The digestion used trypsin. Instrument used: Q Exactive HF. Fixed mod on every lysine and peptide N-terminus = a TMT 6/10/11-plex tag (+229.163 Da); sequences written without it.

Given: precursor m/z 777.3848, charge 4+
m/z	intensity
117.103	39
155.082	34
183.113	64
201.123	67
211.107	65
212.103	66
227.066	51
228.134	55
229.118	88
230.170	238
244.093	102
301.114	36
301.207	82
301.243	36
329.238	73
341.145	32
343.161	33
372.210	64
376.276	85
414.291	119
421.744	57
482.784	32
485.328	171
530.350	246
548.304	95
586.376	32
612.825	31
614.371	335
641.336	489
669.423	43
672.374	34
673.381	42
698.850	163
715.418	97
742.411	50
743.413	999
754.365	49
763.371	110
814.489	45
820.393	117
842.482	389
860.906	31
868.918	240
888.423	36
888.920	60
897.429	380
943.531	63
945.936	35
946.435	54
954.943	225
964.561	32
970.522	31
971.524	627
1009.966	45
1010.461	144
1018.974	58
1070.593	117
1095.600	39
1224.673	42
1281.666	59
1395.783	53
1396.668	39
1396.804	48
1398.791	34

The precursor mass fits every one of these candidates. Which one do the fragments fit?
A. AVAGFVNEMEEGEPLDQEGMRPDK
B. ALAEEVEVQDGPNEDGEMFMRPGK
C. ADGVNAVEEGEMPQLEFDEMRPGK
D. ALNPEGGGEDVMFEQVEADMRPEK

It is B, ALAEEVEVQDGPNEDGEMFMRPGK. Ion matches (b and y): 2 for A, 24 for B, 3 for C and 3 for D.

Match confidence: secure
Peaks accounted for: 376.276: y1, 530.350: y3, 964.561: y6, 482.784: y6^2, 1095.600: y7, 548.304: y7^2, 612.825: y8^2, 1281.666: y9, 641.336: y9^2, 698.850: y10^2, 763.371: y11^2, 820.393: y12^2, 868.918: y13^2, 897.429: y14^2, 954.943: y15^2, 1018.974: y16^2, 301.207: b1, 414.291: b2, 485.328: b3, 614.371: b4, 743.413: b5, 842.482: b6, 971.524: b7, 1070.593: b8, 669.423: y4-NH3, 754.365: y11-H2O^2, 888.423: y14-H2O^2, 888.920: y14-NH3^2, 945.936: y15-H2O^2, 946.435: y15-NH3^2, 1009.966: y16-H2O^2, 1010.461: y16-NH3^2, 586.376: a4, 715.418: a5, 814.489: a6, 943.531: a7, 155.082: internal-GP, 201.123: internal-EV-CO, 211.107: internal-EV-H2O, 212.103: internal-PN, 228.134: internal-VQ, 229.118: internal-EV, 244.093: internal-QD, 301.114: internal-QDG, 341.145: internal-PNE, 343.161: internal-VQD, 230.170: cleaved tag